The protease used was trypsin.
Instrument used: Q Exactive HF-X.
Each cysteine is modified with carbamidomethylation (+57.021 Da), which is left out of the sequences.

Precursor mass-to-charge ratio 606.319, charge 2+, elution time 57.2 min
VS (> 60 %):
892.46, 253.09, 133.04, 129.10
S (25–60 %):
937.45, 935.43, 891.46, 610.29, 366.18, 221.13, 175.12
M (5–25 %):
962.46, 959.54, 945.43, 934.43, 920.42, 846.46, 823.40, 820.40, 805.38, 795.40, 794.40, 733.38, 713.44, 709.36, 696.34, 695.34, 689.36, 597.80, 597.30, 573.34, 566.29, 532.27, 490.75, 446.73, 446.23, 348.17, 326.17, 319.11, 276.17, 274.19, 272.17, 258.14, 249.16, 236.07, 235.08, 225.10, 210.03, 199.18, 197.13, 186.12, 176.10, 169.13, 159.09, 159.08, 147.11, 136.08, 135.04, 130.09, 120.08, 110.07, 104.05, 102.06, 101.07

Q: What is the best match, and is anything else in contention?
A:
- DHLIENTLEK, probability 0.99

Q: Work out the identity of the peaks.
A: 102.06 imm E | 110.07 imm H | 129.10 y1-H2O | 130.09 y1-NH3 | 147.11 y1 | 225.10 a2 | 235.08 b2-H2O | 253.09 b2 | 258.14 y2-H2O | 348.17 b3-H2O | 366.18 b3 | 597.80 precursor-NH3(2+) | 733.38 y6 | 795.40 a7 | 805.38 b7-H2O | 823.40 b7 | 846.46 y7 | 959.54 y8

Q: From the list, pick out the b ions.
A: b2, b3 and b7.

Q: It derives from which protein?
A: glycine--tRNA ligase (DPMN_058679, A0A9D4C2M6, Dreissena polymorpha), residues 25 to 34.

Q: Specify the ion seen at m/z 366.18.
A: m/z 366.18 is b3: the first 3 residues (DHL), charge 1+.